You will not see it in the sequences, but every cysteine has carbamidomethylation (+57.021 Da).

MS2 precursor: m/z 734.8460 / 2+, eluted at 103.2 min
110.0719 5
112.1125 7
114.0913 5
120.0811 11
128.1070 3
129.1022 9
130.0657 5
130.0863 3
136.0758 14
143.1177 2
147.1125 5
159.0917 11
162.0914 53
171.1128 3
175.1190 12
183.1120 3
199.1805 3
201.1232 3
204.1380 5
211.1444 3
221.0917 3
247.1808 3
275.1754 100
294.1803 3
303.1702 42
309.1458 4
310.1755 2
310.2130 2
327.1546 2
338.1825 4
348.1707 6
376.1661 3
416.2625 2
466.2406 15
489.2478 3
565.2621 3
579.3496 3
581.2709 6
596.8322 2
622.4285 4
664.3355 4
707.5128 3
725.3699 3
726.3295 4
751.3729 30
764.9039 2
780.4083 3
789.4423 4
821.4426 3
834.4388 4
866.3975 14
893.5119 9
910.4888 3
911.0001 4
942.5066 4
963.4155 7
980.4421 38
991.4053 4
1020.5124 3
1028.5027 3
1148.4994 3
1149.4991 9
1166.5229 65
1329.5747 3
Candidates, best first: {"(+26)-IYWNDGLDQYR": "80%"}
Ions assigned: y1 (175.1190); y2 (338.1825); y3 (466.2406); y4 (581.2709); y6 (751.3729); y7 (866.3975); y8 (980.4421); y9 (1166.5229); y10 (1329.5747); b2 (303.1702); b3 (489.2478); y8-NH3 (963.4155); y9-NH3 (1149.4991); a1 (112.1125); a2 (275.1754); precursor-NH3²⁺ (726.3295); int(GL-CO) (143.1177); int(GL) (171.1128); Imm-Y (136.0758); Imm-W (159.0917)

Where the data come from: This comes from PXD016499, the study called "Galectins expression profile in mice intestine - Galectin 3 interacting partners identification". The material is from Mus musculus. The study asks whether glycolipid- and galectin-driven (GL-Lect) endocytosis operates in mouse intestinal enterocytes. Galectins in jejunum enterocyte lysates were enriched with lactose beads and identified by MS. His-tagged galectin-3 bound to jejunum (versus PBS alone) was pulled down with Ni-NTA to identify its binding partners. Sample conditions: strain: C57BL/6; material: jejunum enterocytes. The proteins underwent trypsin digestion. Fragmentation | HCD.